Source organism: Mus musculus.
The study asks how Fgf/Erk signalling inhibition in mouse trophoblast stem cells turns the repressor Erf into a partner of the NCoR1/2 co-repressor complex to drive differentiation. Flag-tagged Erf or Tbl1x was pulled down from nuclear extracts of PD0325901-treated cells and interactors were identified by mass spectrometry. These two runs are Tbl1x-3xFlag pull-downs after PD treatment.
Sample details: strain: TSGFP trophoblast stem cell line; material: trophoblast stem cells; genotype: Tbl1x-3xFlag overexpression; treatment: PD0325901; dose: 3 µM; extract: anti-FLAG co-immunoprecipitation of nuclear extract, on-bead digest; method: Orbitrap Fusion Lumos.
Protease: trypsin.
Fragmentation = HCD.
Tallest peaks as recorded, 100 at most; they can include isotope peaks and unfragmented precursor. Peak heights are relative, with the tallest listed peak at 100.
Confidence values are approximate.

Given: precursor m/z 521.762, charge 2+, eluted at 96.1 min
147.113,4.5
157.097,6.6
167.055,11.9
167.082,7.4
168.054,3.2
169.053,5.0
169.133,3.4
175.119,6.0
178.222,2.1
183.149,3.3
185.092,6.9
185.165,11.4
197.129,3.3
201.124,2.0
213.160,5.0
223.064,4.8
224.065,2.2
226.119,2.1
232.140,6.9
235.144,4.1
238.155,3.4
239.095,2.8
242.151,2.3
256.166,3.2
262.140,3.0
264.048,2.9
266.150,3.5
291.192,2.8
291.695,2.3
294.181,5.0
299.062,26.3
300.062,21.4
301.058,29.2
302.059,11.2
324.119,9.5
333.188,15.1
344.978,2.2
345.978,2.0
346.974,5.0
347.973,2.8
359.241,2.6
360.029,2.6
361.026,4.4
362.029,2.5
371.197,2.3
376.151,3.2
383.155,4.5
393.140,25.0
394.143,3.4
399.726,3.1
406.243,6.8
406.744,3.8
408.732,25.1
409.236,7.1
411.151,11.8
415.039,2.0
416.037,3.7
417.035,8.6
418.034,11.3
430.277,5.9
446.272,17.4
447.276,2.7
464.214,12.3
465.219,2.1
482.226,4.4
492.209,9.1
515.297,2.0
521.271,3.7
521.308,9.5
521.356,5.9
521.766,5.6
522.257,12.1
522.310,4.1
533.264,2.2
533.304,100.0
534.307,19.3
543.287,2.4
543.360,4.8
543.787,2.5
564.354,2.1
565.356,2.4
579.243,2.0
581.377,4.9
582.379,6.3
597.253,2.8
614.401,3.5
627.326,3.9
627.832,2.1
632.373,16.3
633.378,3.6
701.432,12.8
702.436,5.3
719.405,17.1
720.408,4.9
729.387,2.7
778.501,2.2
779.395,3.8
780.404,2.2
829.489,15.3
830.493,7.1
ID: [Gln->pyro-Glu]-QDPSVSLTGR
Match probability: 0.99
Alternatives: nothing close
Modified residues: cyclisation to pyroglutamate on the N-terminus | Formula: C43H71N13O17 | Bond coverage: 8 of 9 | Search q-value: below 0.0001 | Protein match: Proliferation marker protein Ki-67 (Mki67, E9PVX6) | Order not shown by the fragments: Q1-D2
Fragment annotation: {"157.097": "int(PS-CO)", "167.082": "int(PS-H2O)", "175.119": "y1", "185.092": "int(PS)", "201.124": "int(SL)", "232.140": "y2", "324.119": "b3", "333.188": "y3", "383.155": "a4", "393.140": "b4-H2O", "394.143": "b4-H2O iso1", "399.726": "y8-H2O++", "408.732": "y8++", "409.236": "y8++ iso1", "411.151": "b4", "446.272": "y4", "447.276": "y4 iso1", "492.209": "b5-H2O", "515.297": "y5-H2O", "521.766": "prec++", "533.304": "y5", "534.307": "y5 iso1", "579.243": "b6-H2O", "597.253": "b6", "632.373": "y6", "633.378": "y6 iso1", "719.405": "y7", "720.408": "y7 iso1"}